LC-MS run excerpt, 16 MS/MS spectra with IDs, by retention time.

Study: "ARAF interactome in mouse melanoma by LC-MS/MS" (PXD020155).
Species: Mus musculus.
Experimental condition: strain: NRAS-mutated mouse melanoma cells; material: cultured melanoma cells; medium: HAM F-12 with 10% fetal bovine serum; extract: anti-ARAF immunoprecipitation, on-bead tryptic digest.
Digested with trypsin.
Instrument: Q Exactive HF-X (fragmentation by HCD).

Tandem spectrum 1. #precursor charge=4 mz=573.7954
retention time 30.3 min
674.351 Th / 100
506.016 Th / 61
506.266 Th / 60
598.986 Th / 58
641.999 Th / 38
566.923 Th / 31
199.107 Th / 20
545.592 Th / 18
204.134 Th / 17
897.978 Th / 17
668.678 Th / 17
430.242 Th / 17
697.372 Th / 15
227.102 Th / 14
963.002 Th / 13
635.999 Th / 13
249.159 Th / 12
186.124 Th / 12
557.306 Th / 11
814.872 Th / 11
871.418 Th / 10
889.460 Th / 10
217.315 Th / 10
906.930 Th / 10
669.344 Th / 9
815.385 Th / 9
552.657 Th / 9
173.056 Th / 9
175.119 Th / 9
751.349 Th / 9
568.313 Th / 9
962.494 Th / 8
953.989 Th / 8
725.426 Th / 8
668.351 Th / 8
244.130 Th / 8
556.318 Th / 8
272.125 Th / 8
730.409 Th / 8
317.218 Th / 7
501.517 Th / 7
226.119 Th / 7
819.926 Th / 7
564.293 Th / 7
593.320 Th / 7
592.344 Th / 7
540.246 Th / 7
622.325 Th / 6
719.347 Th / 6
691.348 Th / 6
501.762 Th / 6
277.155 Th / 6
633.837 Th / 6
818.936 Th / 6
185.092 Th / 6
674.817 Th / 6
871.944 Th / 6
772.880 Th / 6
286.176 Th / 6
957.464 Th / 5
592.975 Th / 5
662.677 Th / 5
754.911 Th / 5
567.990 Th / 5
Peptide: DGVPEGTQLQAHRNPTYRPR (strong)
Assigned peaks: b2 (173.06), y1 (175.12), a3 (244.13), b3 (272.13), y17^4 (506.02), y17^4 M+1 (506.27), y15^3 (598.99), y16^3 (642.00), y17^3 (674.35), y12^2 (754.91), y13^2 (818.94), y15-NH3^2 (889.46), y15^2 (897.98), y16-NH3^2 (953.99), y16^2 (962.49), y16^2 M+1 (963.00)

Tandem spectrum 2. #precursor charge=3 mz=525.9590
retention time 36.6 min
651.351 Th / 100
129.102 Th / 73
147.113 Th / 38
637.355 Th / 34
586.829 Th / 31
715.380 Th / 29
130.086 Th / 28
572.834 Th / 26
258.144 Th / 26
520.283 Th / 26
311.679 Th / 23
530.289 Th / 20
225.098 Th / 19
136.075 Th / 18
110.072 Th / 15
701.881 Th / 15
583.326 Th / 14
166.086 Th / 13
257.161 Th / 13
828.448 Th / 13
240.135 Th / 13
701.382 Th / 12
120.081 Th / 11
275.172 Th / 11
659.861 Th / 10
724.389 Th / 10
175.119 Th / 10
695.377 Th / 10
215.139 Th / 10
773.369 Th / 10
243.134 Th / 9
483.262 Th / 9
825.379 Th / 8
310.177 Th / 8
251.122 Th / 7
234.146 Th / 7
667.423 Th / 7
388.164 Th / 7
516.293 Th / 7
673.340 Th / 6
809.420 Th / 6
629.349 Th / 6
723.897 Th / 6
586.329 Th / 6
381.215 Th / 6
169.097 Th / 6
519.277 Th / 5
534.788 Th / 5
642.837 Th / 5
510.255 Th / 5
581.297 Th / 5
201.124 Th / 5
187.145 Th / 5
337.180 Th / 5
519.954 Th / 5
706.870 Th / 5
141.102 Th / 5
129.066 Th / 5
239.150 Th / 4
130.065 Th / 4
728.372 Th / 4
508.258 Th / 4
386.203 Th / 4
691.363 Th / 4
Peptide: RSSWRVISSIEQK (very strong)
Assigned peaks: y1-H2O (129.10), y1-NH3 (130.09), y1 (147.11), int. IS (201.12), int. IE-CO (215.14), int. IE (243.13), y2-H2O (257.16), y2-NH3 (258.14), y2 (275.17), b5^2 (337.18), y3-H2O (386.20), precursor-H2O^3 (519.95), precursor-NH3^3 (520.28), b9^2 (530.29), b10^2 (586.83), b11-NH3^2 (642.84), b11^2 (651.35), y6 (691.36), y12-H2O^2 (701.38), y12-H2O^2 M+1 (701.88), b12-NH3^2 (706.87), b12^2 (715.38)

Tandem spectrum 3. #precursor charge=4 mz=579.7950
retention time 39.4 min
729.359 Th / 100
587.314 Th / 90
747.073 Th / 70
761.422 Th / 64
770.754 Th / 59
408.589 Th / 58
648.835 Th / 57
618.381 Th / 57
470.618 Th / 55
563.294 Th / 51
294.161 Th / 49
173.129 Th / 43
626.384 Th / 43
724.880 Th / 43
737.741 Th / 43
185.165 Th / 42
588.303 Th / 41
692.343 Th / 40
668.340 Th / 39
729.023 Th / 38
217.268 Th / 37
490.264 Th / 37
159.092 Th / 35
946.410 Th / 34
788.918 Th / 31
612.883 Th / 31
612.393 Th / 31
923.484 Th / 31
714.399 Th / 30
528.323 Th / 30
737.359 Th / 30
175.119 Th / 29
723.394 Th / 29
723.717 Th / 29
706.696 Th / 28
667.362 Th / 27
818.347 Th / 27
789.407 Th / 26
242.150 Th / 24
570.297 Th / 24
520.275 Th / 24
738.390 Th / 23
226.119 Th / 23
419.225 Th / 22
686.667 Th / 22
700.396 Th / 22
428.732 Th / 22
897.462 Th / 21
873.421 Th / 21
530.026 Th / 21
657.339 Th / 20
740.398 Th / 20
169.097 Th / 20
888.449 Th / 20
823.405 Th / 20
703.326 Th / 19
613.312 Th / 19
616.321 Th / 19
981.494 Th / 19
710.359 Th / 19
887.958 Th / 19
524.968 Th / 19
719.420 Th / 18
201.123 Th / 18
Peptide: IQNDAGVRIQFKQDDGTGPEK (strong)
Assigned peaks: b2 (242.15), y6 (588.30), y19^3 (692.34), y7 (703.33), y8 (818.35), y16^2 (887.96), y17^2 (923.48), y9 (946.41)

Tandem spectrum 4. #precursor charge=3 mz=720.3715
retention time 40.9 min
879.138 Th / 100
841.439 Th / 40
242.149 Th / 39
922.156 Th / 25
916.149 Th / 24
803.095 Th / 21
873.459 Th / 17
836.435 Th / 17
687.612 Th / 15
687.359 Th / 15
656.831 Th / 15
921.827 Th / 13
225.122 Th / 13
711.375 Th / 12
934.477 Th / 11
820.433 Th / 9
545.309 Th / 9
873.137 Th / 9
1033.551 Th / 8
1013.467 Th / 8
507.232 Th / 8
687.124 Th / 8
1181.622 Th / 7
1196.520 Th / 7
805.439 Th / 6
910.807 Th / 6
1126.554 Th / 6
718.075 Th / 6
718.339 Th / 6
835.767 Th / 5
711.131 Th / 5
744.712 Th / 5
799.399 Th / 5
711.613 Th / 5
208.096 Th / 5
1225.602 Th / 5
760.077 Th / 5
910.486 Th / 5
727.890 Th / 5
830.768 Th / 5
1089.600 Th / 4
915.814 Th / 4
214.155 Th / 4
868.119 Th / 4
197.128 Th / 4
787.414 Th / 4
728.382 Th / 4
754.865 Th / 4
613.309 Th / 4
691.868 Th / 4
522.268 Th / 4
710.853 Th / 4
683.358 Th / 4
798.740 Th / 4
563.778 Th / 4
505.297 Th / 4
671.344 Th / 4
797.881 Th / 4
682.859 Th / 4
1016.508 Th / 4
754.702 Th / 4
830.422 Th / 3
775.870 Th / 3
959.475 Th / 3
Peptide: KLHDFQDEIVENSVTKEK (strong)
Assigned peaks: y4 (505.30), b8^2 (507.23), b9^2 (563.78), b10^2 (613.31), y7 (805.44), y8 (934.48), y16^2 (959.48), b8 (1013.47), y9-NH3 (1016.51), y9 (1033.55), b9 (1126.55), b10 (1225.60)

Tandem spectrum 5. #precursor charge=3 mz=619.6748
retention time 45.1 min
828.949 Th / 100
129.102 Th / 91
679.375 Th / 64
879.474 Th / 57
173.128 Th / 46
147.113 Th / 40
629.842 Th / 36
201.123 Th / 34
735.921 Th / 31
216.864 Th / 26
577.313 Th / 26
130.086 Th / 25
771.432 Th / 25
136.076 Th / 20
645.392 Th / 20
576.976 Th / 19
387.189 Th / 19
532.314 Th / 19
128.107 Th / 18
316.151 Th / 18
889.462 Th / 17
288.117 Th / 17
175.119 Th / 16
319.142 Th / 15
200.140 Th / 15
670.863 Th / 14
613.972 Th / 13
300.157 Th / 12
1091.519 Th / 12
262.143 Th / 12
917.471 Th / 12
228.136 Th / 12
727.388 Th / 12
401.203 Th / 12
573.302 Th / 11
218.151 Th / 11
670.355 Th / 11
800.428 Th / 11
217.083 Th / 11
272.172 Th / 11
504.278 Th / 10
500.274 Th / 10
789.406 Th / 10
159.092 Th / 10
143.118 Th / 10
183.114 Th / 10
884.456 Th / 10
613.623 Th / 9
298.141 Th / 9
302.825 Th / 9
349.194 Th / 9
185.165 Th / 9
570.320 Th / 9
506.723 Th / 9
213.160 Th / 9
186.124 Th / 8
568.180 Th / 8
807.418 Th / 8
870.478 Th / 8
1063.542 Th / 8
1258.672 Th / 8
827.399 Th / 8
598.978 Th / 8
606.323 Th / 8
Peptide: VTDAIVLLDREQGGKDK (very strong)
Assigned peaks: y1-H2O (129.10), y1-NH3 (130.09), y1 (147.11), a2 (173.13), b2-H2O (183.11), int. IV-CO (185.17), int. GK (186.12), b2 (201.12), int. IV (213.16), int. TD (217.08), y2 (262.14), int. TDA (288.12), b3-H2O (298.14), int. DAI (300.16), b3 (316.15), b4 (387.19), int. TDAI (401.20), b5 (500.27), y5 (504.28), y10^2 (573.30), y11^2 (629.84), y12-NH3^2 (670.86), y12^2 (679.38), y13^2 (735.92), y14^2 (771.43), y15^2 (828.95), y16-H2O^2 (870.48), y16^2 (879.47), y8 (917.47), y11 (1258.67)

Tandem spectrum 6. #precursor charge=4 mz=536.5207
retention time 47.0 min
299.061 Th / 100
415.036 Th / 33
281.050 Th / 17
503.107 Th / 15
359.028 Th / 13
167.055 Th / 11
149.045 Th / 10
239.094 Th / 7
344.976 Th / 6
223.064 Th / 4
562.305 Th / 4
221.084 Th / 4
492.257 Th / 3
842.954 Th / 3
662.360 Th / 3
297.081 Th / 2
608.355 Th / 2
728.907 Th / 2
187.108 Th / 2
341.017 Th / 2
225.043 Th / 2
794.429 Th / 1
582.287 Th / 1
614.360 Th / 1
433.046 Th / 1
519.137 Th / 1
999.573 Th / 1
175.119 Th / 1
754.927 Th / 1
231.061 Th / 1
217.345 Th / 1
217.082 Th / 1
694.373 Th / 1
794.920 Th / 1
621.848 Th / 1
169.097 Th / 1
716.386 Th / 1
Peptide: VDDEPMDVDKGPGSAKELIK (strong)
Assigned peaks: a2 (187.11), y16^3 (562.31), y14^2 (728.91), y15^2 (794.43), y16^2 (842.95)

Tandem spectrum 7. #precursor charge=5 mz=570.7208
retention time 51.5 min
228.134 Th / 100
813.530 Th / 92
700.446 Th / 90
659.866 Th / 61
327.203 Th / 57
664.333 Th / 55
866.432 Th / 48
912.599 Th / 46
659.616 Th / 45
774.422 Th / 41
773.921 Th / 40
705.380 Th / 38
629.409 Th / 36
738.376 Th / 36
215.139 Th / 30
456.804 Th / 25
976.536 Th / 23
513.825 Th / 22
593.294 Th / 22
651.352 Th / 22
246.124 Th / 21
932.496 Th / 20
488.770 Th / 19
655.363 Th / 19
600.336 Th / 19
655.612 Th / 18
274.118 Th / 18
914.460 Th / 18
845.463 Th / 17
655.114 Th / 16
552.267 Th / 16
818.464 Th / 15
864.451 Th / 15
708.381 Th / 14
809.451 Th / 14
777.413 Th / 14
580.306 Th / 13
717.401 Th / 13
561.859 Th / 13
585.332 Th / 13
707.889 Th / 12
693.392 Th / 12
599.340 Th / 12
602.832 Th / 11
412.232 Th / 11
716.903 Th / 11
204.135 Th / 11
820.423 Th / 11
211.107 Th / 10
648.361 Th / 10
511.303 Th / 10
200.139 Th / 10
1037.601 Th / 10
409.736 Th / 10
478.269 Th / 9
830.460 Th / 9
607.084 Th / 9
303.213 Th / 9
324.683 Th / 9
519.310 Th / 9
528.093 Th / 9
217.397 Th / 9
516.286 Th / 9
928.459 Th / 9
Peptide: LTPLSHEVISRQATINIGTIGHVAHGK (strong)
Assigned peaks: y2 (204.14), b2 (215.14), y6^2 (324.68), y8^2 (409.74), y4 (412.23), b13^3 (478.27), y10^2 (488.77), y5 (511.30), y6 (648.36), y7 (705.38), b13-H2O^2 (707.89), b13-NH3^2 (708.38), b13^2 (716.90), b13^2 M+1 (717.40), y8 (818.46), y10 (976.54)
Probable co-eluting peptide: LNVLANVIRK [z=2] - b2 (228.13), y2 (303.21), b3 (327.20), y5 (629.41), y6 (700.45), y7 (813.53), y8 (912.60)

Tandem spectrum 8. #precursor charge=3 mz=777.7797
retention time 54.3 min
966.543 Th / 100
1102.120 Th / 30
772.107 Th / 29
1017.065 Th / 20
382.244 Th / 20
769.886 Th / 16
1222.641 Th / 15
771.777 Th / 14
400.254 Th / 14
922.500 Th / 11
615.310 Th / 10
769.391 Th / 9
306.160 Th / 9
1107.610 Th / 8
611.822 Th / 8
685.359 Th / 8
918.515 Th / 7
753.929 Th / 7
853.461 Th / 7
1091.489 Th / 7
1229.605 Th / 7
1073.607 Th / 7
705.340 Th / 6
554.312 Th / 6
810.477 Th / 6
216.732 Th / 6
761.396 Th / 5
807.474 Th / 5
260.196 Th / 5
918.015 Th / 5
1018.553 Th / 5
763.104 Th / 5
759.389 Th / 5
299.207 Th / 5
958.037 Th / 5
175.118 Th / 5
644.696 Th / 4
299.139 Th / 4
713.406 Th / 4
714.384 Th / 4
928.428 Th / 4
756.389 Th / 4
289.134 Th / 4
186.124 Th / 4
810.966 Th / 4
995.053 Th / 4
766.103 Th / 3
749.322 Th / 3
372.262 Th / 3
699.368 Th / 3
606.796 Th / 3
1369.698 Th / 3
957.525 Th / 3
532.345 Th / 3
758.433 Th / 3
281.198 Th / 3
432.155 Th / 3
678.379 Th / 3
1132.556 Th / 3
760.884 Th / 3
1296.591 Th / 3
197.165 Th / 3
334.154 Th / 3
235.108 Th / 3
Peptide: KGLTPSQIGVILRDSHGVAQVR (strong)
Assigned peaks: y1 (175.12), b2 (186.12), b3-H2O (281.20), b3 (299.21), a4 (372.26), b4-H2O (382.24), b4 (400.25), y19^3 (678.38), y14^2 (753.93), precursor-H2O^3 (771.78), precursor-NH3^3 (772.11), b8-H2O (807.47), y15^2 (810.48), y8 (853.46), y17^2 (918.02), y17^2 M+1 (918.52), y18-NH3^2 (958.04), y18^2 (966.54), y19^2 (1017.07), y20^2 (1073.61), y21^2 (1102.12)

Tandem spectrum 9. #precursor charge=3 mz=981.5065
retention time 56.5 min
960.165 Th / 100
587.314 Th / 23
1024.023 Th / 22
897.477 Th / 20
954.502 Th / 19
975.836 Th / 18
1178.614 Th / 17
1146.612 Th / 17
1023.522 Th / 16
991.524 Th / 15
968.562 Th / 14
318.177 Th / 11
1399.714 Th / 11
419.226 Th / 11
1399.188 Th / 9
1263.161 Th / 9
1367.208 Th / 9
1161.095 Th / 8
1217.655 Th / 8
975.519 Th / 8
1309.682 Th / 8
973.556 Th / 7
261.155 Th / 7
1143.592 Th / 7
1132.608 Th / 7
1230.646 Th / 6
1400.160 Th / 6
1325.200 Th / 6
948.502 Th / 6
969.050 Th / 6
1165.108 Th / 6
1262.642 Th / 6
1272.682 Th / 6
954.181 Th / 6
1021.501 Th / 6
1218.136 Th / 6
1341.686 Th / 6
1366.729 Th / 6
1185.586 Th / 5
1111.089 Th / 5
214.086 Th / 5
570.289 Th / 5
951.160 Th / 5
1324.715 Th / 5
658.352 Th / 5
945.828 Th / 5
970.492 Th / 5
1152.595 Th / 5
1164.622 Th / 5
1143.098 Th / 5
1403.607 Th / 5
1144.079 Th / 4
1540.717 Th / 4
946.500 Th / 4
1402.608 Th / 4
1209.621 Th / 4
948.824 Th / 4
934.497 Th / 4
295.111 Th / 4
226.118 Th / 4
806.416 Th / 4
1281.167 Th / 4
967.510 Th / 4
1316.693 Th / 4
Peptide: FM(+15.99)TLLGHSRPIWYVGRDPAAAPATGNK (strong)
Assigned peaks: y2 (261.16), b2 (295.11), y3 (318.18), y4 (419.23), y6-NH3 (570.29), y6 (587.31), y7 (658.35), y10 (897.48), precursor-NH3^3 (975.84), b17^2 (1023.52), b17^2 M+1 (1024.02), b20^2 (1143.10), b20^2 M+1 (1143.59), y22-NH3^2 (1152.60), y22^2 (1161.10), b21^2 (1178.61), y23^2 (1217.66), b22-H2O^2 (1218.14), b23^2 (1262.64), b25^2 (1341.69)

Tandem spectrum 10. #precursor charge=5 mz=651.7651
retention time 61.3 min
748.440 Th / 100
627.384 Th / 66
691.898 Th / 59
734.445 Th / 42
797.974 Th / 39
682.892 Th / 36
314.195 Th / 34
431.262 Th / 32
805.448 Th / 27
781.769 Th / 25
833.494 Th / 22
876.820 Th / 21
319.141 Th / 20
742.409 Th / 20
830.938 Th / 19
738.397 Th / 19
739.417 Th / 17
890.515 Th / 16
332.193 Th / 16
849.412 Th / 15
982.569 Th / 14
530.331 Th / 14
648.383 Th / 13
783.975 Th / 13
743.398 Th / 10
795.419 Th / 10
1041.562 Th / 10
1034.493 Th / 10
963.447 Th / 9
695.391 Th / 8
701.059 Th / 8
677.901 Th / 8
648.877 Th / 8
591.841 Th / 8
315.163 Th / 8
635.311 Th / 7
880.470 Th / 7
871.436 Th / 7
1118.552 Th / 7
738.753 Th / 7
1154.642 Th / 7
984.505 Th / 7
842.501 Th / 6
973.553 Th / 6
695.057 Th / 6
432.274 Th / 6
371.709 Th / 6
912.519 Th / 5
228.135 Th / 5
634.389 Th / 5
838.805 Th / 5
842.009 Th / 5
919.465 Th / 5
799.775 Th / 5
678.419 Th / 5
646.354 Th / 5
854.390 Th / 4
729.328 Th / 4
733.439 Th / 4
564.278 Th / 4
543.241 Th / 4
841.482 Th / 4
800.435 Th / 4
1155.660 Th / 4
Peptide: INRVTNRNITLSLVANPSHLEAVDPVVQGK (very strong)
Assigned peaks: b2 (228.14), y6^2 (314.20), y3-NH3 (315.16), y3 (332.19), y7^2 (371.71), y4 (431.26), y5 (530.33), int. PSHLE (564.28), b10^2 (591.84), y6 (627.38), y12^2 (646.35), b11^2 (648.38), b12-H2O^2 (682.89), b12^2 (691.90), b19^3 (701.06), y14^2 (738.40), b20^3 (738.75), y7 (742.41), b13^2 (748.44), b21^3 (781.77), y15^2 (795.42), b14^2 (797.97), b22^3 (805.45), y16^2 (830.94), b15^2 (833.49), y8 (841.48), b24^3 (876.82), y17^2 (880.47), b16^2 (890.52), y9 (912.52), b18-H2O^2 (973.55), y10 (1041.56), y11 (1154.64)

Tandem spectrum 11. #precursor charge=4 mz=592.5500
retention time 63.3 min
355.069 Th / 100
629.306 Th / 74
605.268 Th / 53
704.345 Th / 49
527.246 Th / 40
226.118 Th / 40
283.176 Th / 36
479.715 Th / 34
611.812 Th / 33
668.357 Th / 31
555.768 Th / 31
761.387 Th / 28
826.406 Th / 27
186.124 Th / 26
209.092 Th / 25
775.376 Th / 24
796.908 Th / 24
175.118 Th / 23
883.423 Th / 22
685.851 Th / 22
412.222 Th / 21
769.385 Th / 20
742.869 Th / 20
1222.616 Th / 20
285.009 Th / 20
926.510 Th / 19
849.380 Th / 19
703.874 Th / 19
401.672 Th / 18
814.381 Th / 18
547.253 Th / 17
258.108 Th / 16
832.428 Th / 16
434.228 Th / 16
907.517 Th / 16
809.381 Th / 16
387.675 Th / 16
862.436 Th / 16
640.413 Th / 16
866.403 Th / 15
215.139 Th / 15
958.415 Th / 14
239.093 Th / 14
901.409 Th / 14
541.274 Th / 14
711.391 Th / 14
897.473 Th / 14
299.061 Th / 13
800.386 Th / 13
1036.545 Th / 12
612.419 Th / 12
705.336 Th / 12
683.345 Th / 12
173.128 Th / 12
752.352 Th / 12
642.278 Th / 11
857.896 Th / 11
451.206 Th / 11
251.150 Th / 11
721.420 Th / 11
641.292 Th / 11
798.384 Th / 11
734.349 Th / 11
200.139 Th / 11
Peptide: RM(+15.99)ATEVAADALGEEWKGYVVR (very strong)
Assigned peaks: y1 (175.12), int. AAD (258.11), b5-CH4SO (541.27), b5 (605.27), y10^2 (611.81), y11^2 (668.36), y12^2 (703.87), b6 (704.35), y13^2 (761.39), b7 (775.38), y14^2 (796.91), y15^2 (832.43), y7 (907.52), y8 (1036.55), y10 (1222.62)

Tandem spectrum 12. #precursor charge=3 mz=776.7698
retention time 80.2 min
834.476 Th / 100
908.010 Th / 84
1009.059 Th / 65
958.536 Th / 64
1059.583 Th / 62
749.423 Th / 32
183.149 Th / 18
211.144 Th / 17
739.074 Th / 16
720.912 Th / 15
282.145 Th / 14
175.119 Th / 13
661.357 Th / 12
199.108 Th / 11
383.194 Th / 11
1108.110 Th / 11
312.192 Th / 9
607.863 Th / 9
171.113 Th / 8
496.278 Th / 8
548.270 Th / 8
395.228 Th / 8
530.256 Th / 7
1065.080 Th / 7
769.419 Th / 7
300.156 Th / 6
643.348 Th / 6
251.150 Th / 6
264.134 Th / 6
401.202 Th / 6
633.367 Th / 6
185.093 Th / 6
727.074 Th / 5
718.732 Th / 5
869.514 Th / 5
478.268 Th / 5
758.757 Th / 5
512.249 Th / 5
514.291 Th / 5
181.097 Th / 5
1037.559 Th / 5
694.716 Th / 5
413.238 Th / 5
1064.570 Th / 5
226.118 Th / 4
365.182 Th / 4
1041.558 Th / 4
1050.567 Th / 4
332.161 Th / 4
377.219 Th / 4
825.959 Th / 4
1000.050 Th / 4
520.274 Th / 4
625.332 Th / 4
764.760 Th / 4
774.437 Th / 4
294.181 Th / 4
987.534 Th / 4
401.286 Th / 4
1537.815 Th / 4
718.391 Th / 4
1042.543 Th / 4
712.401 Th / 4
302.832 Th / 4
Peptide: LPTTTFIGGPENTLSLREIIR (very strong)
Assigned peaks: int. IG (171.11), y1 (175.12), int. PT-H2O (181.10), a2 (183.15), int. PT (199.11), b2 (211.14), int. PTT-H2O (282.15), b3-H2O (294.18), int. PTT (300.16), b3 (312.19), b4-H2O (395.23), int. PTTT (401.20), y3 (401.29), b4 (413.24), b5-H2O (496.28), b5 (514.29), int. PTTTF (548.27), y10^2 (607.86), b6-H2O (643.35), b6 (661.36), y12-NH3^2 (712.40), y12^2 (720.91), y20^3 (739.07), y13^2 (749.42), y14-NH3^2 (769.42), b7 (774.44), y15-NH3^2 (825.96), y15^2 (834.48), y7-NH3 (869.51), y16^2 (908.01), y17^2 (958.54), y18-H2O^2 (1000.05), y18^2 (1009.06), y19-H2O^2 (1050.57), y19^2 (1059.58), y20^2 (1108.11), y14-NH3 (1537.82)

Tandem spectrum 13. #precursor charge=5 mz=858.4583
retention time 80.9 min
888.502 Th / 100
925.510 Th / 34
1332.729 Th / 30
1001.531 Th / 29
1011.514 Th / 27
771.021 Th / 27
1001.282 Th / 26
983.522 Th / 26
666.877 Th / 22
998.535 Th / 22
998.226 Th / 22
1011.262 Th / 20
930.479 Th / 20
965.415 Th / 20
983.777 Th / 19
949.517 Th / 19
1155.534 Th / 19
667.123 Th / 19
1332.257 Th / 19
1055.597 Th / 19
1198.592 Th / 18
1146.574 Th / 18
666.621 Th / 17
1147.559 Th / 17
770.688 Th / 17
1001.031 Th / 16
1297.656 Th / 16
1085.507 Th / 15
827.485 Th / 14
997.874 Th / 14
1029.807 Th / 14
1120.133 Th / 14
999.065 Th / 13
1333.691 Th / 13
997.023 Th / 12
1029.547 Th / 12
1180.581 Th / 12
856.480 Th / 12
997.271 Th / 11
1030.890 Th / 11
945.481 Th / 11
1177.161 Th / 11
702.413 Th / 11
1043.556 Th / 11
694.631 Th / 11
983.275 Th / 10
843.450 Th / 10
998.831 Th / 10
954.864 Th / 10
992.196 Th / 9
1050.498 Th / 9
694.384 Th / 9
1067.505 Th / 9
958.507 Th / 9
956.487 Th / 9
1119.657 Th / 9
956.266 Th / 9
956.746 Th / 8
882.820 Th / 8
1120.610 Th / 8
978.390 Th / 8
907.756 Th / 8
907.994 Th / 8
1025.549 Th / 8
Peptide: SSLATMAHAQSLVEAQPNVDKLVEDHLAVQSLIRAYQVR (strong)
Assigned peaks: y12^2 (702.41), y14^2 (827.49), y23^3 (888.50), y16^2 (949.52), y25^3 (954.86), y26^3 (997.87), y17^2 (999.07), y27^3 (1030.89), y18^2 (1055.60), b11-H2O (1067.51), b11 (1085.51), y19^2 (1119.66), b22^2 (1146.57), y20^2 (1177.16), b12-H2O (1180.58), b12 (1198.59), b13 (1297.66), y23^2 (1332.26)

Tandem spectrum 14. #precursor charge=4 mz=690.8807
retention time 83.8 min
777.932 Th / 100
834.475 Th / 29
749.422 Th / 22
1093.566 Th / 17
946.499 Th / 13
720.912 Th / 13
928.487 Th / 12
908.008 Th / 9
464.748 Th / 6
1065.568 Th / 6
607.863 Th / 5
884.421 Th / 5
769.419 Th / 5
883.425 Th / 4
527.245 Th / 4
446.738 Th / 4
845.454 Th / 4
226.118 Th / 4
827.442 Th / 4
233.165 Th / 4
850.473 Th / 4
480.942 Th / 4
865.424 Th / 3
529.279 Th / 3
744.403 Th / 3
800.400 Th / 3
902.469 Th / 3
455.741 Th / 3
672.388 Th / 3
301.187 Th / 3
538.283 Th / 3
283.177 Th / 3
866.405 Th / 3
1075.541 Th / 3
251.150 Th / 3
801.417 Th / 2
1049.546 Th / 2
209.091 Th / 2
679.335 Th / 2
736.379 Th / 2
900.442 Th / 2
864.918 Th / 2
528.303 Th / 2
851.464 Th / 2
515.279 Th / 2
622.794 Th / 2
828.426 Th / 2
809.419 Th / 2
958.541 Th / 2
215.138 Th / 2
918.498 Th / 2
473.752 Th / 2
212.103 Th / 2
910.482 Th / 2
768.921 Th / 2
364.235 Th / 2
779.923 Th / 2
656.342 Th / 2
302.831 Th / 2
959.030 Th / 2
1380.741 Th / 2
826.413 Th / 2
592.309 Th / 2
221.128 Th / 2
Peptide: EFRLPTTTFIGGPENTLSLREIIR (strong)
Assigned peaks: int. GGP (212.10), int. TL (215.14), b8-H2O^2 (464.75), b8^2 (473.75), y12^3 (480.94), b4-NH3 (529.28), b9-H2O^2 (538.28), y10^2 (607.86), y11^2 (672.39), y12^2 (720.91), b6 (744.40), y13^2 (749.42), y14-H2O^2 (768.92), y14-NH3^2 (769.42), y14^2 (777.93), b7-H2O (827.44), b7-NH3 (828.43), y15^2 (834.48), b7 (845.45), y16^2 (908.01), a8 (918.50), b8-H2O (928.49), b8 (946.50), y17^2 (958.54), a9 (1065.57), b9 (1093.57)

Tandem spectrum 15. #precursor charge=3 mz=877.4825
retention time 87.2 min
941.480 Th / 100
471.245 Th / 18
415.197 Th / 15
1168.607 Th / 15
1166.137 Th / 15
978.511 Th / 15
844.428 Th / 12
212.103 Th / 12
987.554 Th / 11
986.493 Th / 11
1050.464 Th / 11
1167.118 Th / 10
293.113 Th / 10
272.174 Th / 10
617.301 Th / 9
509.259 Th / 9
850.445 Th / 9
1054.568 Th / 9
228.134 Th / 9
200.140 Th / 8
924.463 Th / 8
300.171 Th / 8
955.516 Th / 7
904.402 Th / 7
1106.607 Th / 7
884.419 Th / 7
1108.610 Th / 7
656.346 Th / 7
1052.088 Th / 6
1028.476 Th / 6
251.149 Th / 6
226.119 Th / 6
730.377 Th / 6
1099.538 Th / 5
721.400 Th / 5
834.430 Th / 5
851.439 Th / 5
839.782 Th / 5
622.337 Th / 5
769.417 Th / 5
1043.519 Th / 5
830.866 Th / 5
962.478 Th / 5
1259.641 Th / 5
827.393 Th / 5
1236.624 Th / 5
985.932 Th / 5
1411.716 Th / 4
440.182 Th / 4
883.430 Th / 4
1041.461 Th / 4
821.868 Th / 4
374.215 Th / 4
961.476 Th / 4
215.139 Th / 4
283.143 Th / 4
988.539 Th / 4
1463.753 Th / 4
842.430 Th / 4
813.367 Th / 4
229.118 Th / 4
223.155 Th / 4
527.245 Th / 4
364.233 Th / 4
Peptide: IWDLEGKIIVDELKQEVISTSSK (very strong)
Assigned peaks: a2 (272.17), b2 (300.17), b3 (415.20), y5 (509.26), y6 (622.34), y7 (721.40), y22^3 (839.78), b7 (842.43), y8 (850.45), b8 (955.52), y9-NH3 (961.48), y9-NH3 M+1 (962.48), y9 (978.51), y18^2 (987.55), y19^2 (1052.09), y10 (1106.61), y20^2 (1108.61), y21^2 (1166.14), y13 (1463.75)

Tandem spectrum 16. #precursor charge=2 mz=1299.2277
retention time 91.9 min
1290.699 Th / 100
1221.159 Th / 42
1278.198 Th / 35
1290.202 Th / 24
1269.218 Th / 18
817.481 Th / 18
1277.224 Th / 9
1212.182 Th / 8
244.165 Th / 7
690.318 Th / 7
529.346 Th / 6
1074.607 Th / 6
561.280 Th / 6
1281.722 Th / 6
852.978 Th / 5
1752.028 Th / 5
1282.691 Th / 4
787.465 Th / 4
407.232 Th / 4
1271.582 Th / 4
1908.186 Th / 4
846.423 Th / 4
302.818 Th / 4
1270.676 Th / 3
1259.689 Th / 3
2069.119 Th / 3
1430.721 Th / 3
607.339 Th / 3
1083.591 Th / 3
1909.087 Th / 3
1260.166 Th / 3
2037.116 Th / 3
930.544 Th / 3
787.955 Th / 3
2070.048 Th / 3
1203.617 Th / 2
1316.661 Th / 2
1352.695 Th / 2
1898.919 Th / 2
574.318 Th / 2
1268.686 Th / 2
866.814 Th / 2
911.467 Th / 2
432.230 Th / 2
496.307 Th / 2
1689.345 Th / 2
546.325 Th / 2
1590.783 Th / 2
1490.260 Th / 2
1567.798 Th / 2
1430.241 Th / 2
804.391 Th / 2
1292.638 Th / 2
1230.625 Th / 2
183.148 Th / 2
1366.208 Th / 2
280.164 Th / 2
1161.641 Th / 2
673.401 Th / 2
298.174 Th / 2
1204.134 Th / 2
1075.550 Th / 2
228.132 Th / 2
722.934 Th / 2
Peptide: FQREERPLFPQILATIELLQR (strong)
Assigned peaks: b3 (432.23), y4 (529.35), b4 (561.28), b5 (690.32), b6 (846.42), y18-H2O^2 (1074.61), b9 (1203.62), b20^2 (1212.18), b10-H2O (1282.69), precursor-H2O^2 (1290.20), precursor-NH3^2 (1290.70), y15 (1752.03), b17 (2069.12)